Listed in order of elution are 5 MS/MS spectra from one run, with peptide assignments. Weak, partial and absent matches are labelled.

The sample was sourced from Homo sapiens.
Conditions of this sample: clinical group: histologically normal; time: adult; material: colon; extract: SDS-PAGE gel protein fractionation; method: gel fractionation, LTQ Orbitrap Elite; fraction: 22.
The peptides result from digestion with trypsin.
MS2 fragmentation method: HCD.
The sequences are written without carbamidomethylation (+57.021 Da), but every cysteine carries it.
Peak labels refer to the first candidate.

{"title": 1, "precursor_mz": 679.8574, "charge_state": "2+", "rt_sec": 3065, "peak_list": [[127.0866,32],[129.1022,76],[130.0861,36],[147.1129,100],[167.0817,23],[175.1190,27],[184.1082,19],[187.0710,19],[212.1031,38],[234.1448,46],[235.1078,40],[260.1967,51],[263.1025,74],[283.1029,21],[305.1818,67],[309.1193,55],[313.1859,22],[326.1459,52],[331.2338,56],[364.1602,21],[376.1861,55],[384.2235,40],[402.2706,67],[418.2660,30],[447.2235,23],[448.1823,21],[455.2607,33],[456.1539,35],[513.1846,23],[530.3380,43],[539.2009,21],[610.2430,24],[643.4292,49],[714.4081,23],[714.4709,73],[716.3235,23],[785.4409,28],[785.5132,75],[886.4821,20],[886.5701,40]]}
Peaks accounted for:
147.1129 → y1 +K
260.1967 → y2 +L
331.2338 → y3 +A
402.2706 → y4 +A
129.1022 → y1-H2O
130.0861 → y1-NH3
456.1539 → b4-NH3
313.1859 → internal ALQ
384.2235 → internal AALQ
Possible peptides:
- [Acetyl]-QGNMTAALQAALK, 0.90

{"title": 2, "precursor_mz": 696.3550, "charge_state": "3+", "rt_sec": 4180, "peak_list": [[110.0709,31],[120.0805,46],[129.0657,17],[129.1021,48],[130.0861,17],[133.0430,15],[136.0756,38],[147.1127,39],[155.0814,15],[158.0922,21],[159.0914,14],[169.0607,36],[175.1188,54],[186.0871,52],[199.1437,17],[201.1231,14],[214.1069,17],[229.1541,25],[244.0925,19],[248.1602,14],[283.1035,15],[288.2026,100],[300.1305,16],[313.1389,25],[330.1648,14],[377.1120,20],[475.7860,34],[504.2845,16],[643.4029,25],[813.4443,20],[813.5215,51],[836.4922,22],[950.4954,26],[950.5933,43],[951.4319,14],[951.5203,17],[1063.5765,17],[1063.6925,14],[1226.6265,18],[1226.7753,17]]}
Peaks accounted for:
175.1188 → y1 +R
475.7860 → y9++
186.0871 → b2 +GQ
300.1305 → b3 +N
169.0607 → b2-NH3
283.1035 → b3-NH3
158.0922 → a2
330.1648 → internal SEI
377.1120 → internal CSE
110.0709 → Imm-H
133.0430 → Imm-C(cam)
136.0756 → Imm-Y
Possible peptides:
- GQNACSEIYIHGLGLAINR picked at isotope +1, 0.60
- something unlisted, 0.40

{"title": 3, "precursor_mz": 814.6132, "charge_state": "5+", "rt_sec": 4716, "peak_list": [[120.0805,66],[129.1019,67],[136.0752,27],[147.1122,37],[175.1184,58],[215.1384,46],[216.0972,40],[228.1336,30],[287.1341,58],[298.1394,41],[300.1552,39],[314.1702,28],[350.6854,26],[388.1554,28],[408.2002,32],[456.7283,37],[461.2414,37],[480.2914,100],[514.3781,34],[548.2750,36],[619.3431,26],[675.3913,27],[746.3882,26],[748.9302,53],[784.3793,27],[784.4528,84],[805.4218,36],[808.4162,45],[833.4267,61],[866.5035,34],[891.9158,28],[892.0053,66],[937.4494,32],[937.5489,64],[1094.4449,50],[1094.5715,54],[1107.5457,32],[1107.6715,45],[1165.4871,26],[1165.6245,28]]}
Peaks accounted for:
147.1122 → y1 +K
480.2914 → y4 +PHV
461.2414 → b5
548.2750 → b6 +S
129.1019 → y1-H2O
408.2002 → b9-H2O++
456.7283 → b10-H2O++
287.1341 → internal SQA
300.1552 → internal EAV
314.1702 → internal LEA
120.0805 → Imm-F
Possible peptides:
- KSSTGSPTSPLNAEKLESEEDVSQAFLEAVAEEKPHVK, 0.60
- something unlisted, 0.40

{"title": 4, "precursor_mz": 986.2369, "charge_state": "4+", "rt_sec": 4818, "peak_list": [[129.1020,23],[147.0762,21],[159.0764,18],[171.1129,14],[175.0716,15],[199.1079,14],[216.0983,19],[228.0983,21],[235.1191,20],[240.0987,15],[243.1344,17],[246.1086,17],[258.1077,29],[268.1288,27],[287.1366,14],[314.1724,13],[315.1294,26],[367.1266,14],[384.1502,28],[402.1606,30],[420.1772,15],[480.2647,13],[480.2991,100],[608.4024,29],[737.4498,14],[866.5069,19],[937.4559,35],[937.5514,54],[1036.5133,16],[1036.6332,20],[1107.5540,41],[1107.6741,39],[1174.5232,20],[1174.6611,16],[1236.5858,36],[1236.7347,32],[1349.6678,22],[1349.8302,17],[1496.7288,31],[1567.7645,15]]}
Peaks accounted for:
480.2991 → y4
175.0716 → b2 +SS
420.1772 → b5 +TGS
129.1020 → y1-H2O
258.1077 → b3-H2O
315.1294 → b4-H2O
402.1606 → b5-H2O
147.0762 → a2
228.0983 → internal STG-H2O
246.1086 → internal STG
287.1366 → internal SQA
314.1724 → internal LEA
Possible peptides:
- SSTGSPTSPLNAEKLESEEDVSQAFLEAVAEEKPHVK picked at isotope +1, 0.40
- SSTGSPTSPLNAEKLESEEDVSQ[Deamidated]AFLEAVAEEKPHVK, 0.10
- SSTGSPTSPLN[Deamidated]AEKLESEEDVSQAFLEAVAEEKPHVK, 0.10
- something unlisted, 0.40

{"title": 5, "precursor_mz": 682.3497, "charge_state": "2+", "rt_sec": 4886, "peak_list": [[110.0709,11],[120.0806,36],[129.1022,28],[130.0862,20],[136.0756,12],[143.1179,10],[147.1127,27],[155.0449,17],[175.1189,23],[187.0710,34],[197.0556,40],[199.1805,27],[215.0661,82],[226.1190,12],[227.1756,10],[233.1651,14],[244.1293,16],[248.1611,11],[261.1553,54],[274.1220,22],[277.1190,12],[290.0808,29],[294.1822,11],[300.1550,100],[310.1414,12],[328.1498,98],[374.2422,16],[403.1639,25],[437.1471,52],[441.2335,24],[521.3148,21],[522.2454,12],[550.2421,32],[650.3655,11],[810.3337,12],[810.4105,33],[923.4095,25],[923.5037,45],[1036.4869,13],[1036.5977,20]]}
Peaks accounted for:
147.1127 → y1 +K
261.1553 → y2 +N
374.2422 → y3 +I
215.0661 → b2 +[Acetyl]-DG
328.1498 → b3 +I
441.2335 → b4 +I
129.1022 → y1-H2O
130.0862 → y1-NH3
244.1293 → y2-NH3
197.0556 → b2-H2O
310.1414 → b3-H2O
187.0710 → a2
300.1550 → a3
199.1805 → internal II-CO
227.1756 → internal II
274.1220 → internal LC
277.1190 → internal EF
290.0808 → internal CE
403.1639 → internal LCE
437.1471 → internal CEF
120.0806 → Imm-F
Possible peptides:
- [Acetyl]-DGIILCEFINK, 0.99